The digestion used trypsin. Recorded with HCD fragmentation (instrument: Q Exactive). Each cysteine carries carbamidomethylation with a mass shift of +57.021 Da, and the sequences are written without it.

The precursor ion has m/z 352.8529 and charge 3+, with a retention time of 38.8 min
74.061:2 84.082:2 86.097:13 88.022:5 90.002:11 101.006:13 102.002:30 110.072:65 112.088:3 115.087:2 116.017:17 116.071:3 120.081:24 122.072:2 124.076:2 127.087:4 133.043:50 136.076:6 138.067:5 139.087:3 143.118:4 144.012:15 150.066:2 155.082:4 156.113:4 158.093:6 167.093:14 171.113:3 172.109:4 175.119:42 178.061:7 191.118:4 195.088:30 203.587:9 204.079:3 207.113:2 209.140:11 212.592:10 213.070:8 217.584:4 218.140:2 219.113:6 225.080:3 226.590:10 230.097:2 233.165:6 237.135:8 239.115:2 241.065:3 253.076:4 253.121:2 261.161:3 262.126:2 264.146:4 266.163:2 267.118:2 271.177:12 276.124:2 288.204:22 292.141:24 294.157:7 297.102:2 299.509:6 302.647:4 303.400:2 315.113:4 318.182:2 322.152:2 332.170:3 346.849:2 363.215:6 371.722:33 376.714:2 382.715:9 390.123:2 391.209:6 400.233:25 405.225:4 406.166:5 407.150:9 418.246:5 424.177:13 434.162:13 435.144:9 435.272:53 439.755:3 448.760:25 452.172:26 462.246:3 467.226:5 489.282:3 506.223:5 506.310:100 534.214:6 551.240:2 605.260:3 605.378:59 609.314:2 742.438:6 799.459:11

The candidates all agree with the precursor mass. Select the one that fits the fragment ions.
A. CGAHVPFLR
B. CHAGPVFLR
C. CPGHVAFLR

C: CPGHVAFLR. Ion types: b and y; matched: 5 for A, 5 for B and 16 for C.

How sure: 0.99
Identified fragments: 175.119 y1, 288.204 y2, 435.272 y3, 218.140 y3²⁺, 506.310 y4, 605.378 y5, 742.438 y6, 371.722 y6²⁺, 799.459 y7, 400.233 y7²⁺, 448.760 y8²⁺, 299.509 y8³⁺, 315.113 b3, 452.172 b4, 226.590 b4²⁺, 551.240 b5, 276.124 b5²⁺, 158.093 y1-NH3, 271.177 y2-NH3, 418.246 y3-NH3, 489.282 y4-NH3, 297.102 b3-H2O, 434.162 b4-H2O, 217.584 b4-H2O²⁺, 267.118 b5-H2O²⁺, 133.043 a1, 230.097 a2, 424.177 a4, 346.849 parent-H2O³⁺, 127.087 int. PG-CO, 143.118 int. VA-CO, 155.082 int. PG, 167.093 int. GH-CO, 171.113 int. VA, 191.118 int. AF-CO, 195.088 int. GH, 209.140 int. HV-CO, 219.113 int. AF, 233.165 int. FL-CO, 237.135 int. HV, 261.161 int. FL, 292.141 int. PGH, 294.157 int. GHV, 318.182 int. VAF, 391.209 int. PGHV, 462.246 int. PGHVA, 609.314 int. PGHVAF, 86.097 immonium L/I, 110.072 immonium H, 112.088 immonium R-NH3, 120.081 immonium F